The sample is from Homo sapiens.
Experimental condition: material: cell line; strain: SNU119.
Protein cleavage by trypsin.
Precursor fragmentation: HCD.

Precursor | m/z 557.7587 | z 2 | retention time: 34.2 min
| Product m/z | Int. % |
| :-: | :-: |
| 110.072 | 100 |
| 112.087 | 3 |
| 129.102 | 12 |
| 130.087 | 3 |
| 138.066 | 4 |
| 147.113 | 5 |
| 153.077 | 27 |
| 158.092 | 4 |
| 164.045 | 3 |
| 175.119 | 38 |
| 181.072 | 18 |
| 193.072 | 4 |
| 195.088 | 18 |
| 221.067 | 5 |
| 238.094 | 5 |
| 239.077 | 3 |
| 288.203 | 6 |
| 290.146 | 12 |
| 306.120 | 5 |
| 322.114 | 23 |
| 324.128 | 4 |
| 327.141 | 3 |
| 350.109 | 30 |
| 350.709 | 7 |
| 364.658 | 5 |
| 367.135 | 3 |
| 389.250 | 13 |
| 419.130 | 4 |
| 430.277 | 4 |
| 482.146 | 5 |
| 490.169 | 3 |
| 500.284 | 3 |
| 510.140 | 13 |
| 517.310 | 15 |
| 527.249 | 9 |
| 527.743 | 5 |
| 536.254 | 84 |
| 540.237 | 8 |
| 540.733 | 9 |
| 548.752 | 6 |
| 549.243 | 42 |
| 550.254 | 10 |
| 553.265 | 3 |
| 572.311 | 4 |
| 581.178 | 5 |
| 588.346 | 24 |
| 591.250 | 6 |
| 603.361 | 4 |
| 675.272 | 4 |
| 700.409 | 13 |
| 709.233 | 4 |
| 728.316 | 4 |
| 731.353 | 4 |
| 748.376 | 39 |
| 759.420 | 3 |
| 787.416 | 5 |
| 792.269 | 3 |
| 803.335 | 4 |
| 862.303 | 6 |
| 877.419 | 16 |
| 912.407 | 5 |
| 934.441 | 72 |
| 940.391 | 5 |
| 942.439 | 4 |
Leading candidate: [Carbamyl]-HGEC[Carbamidomethyl]AQTIR (secure)
Mods: carbamylation on the N-terminus and carbamidomethylation on C4
Chemical formula: C43H71N17O16S
Monoisotopic mass: 1113.4985 Da
Precursor error: +3.9 ppm
Protein match: Phospholipase A-2-activating protein (PLAA, Q9Y263)
Organism: Homo sapiens
Measured neutral mass: 1113.503 Da
Stretches of unproven order: none
Peak identities:
  175.119 y_1
  288.203 y_2
  389.250 y_3
  517.310 y_4
  588.346 y_5
  748.376 y_6
  877.419 y_7
  934.441 y_8
  181.072 b_1
  238.094 b_2
  367.135 b_3
  940.391 b_8
  158.092 y_1-NH3
  500.284 y_4-NH3
  731.353 y_6-NH3
  709.233 b_6-NH3
  153.077 a_1
  548.752 prec-H2O²⁺
  549.243 prec-NH3²⁺
  110.072 immonium H
  112.087 immonium R-NH3